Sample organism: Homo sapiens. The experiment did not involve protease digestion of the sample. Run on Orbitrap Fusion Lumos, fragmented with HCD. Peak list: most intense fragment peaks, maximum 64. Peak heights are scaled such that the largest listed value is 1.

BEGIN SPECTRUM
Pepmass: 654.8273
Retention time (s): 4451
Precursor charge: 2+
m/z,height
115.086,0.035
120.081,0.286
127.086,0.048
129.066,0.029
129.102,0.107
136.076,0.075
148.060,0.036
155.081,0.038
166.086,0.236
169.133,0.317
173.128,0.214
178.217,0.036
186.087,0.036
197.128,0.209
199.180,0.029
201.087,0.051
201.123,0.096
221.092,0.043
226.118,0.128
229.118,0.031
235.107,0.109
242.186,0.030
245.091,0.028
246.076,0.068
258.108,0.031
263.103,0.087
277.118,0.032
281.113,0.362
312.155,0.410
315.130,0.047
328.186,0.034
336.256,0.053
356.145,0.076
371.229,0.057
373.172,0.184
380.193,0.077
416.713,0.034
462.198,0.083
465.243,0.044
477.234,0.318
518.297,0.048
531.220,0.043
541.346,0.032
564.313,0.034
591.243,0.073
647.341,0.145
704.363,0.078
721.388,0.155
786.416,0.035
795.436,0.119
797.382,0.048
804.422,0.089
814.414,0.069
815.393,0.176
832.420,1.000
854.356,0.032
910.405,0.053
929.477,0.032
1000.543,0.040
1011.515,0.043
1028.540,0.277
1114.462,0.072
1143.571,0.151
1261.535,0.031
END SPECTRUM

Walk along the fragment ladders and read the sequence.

The precursor is at m/z 654.8273, its charge is 2+, and its neutral mass is 1307.640 Da.

Take water plus a proton (19.018) as the start and read the y series from the C-terminus:
y1 166.086: +147.068 = F
y2 281.113: +115.027 = D
y4 477.234: +196.121 = possibly P + V (order not shown)
Gap from the last y ion to MH+: 831.41 = an open gap

The b series is read from the N-terminus and starts from a proton (1.007):
b2 242.186: +241.179 = possibly K + L/I (order not shown)
b3 371.229: +129.043 = E
b4 518.297: +147.068 = F
b5 647.341: +129.044 = E
b6 704.363: +57.022 = G
b7 832.420: +128.057 = Q
b8 929.477: +97.057 = P
b9 1028.540: +99.063 = V
b10 1143.571: +115.031 = D
Whole peptide (MH+, less water) minus the last b ion: 147.07 = F

From these steps alone: (241.179 Da)EFEGQPVDF.

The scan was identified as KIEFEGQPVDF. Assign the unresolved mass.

241.179 = KI (calculated 241.179)
The peptide's calculated mass is 1307.640 Da.

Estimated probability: 99%
Annotated peaks: 832.420 = b7; 312.155 = internal PVD; 281.113 = y2; 477.234 = y4; 169.133 = internal PV-CO; 120.081 = Imm-F; 1028.540 = b9; 166.086 = y1; 197.128 = internal PV; 815.393 = b7-NH3; 1143.571 = b10; 647.341 = b5; 226.118 = internal QP; 804.422 = a7; 263.103 = y2-H2O; 462.198 = internal FEGQ; 704.363 = b6; 814.414 = b7-H2O; 371.229 = b3; 518.297 = b4; 315.130 = internal EGQ; 465.243 = b8++; 1011.515 = b9-NH3; 1000.543 = a9; 186.087 = internal GQ; 416.713 = b7++; 929.477 = b8; 277.118 = internal EF; 242.186 = b2